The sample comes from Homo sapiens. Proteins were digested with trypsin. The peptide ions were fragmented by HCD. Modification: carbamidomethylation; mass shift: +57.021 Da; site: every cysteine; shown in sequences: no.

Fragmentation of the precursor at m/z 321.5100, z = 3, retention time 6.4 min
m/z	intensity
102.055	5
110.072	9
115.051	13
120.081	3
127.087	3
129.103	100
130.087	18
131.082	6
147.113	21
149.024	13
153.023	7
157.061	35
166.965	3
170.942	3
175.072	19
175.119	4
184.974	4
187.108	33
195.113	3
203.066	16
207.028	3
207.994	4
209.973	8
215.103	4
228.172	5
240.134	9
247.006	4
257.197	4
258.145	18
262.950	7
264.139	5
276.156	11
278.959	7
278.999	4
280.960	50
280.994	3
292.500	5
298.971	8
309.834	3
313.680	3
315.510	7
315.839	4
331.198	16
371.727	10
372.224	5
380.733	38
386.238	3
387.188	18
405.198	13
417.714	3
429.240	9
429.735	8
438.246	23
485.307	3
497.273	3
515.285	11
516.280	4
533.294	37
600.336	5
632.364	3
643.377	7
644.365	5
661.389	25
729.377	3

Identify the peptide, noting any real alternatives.
* SDVKKEEK [near certain]

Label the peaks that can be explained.
m/z 147.113: y1
m/z 276.156: y2
m/z 405.198: y3
m/z 533.294: y4
m/z 661.389: y5
m/z 331.198: y5^2+
m/z 380.733: y6^2+
m/z 438.246: y7^2+
m/z 292.500: y7^3+
m/z 203.066: b2
m/z 129.103: y1-H2O
m/z 130.087: y1-NH3
m/z 258.145: y2-H2O
m/z 387.188: y3-H2O
m/z 515.285: y4-H2O
m/z 643.377: y5-H2O
m/z 644.365: y5-NH3
m/z 371.727: y6-H2O^2+
m/z 429.240: y7-H2O^2+
m/z 429.735: y7-NH3^2+
m/z 175.072: a2
m/z 315.510: parent-H2O^3+
m/z 315.839: parent-NH3^3+
m/z 187.108: internal-DV-CO
m/z 215.103: internal-DV
m/z 228.172: internal-VK
m/z 257.197: internal-KK
m/z 386.238: internal-KKE
m/z 485.307: internal-VKKE
m/z 102.055: imm(E)